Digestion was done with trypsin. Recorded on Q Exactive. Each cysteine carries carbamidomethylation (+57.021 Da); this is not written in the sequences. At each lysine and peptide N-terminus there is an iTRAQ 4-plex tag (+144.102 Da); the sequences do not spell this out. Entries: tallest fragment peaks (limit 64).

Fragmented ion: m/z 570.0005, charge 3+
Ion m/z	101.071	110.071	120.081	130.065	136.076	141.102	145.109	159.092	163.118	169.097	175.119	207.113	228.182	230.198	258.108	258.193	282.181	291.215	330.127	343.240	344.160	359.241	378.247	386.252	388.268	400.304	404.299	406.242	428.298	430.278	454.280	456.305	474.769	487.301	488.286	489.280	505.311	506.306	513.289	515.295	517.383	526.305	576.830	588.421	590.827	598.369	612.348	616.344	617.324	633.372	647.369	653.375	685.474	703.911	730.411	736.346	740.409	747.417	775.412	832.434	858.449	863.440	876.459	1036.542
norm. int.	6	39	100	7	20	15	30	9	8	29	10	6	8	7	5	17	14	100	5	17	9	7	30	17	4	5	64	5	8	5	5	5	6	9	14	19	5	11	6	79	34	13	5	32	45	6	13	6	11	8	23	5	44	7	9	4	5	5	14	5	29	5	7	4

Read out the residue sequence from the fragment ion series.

Precursor neutral mass is 1706.980 Da (m/z 570.0005, charge state 3+).

In the y series, reading runs from the C-terminus and begins at water plus a proton (19.018):
y1 291.215: +272.197 = K(+144.10)
y2 404.299: +113.084 = L/I
y3 517.383: +113.084 = L/I
y4 588.421: +71.038 = A
y5 685.474: +97.053 = P
Remainder from the last y ion to MH+: 1022.51 = an unresolved gap

b series, read from the N-terminus, beginning at a proton (1.007):
b1 258.193: +257.186 = L/I with the terminal +144.10
b2 386.252: +128.059 = Q
b3 515.295: +129.043 = E
b4 612.348: +97.053 = P
b5 775.412: +163.064 = Y
b6 876.459: +101.047 = T

Between the cleavages of b 876.459 and y 685.474, by the precursor mass: 147.06 = F

The match is IQEPYTFPAILK (calculated mass 1706.985 Da). The mass differences alone cannot distinguish L from I.

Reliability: very high
Peak identities:
mz,ion
291.215,y1
404.299,y2
517.383,y3
588.421,y4
685.474,y5
343.240,y5^2+
258.193,b1
386.252,b2
515.295,b3
612.348,b4
775.412,b5
876.459,b6
858.449,b6-H2O
230.198,a1
487.301,a3
747.417,a5
141.102,internal PA-CO
169.097,internal PA
258.108,internal QE
282.181,internal PAI
101.071,immonium Q
120.081,immonium F
136.076,immonium Y
145.109,whole tag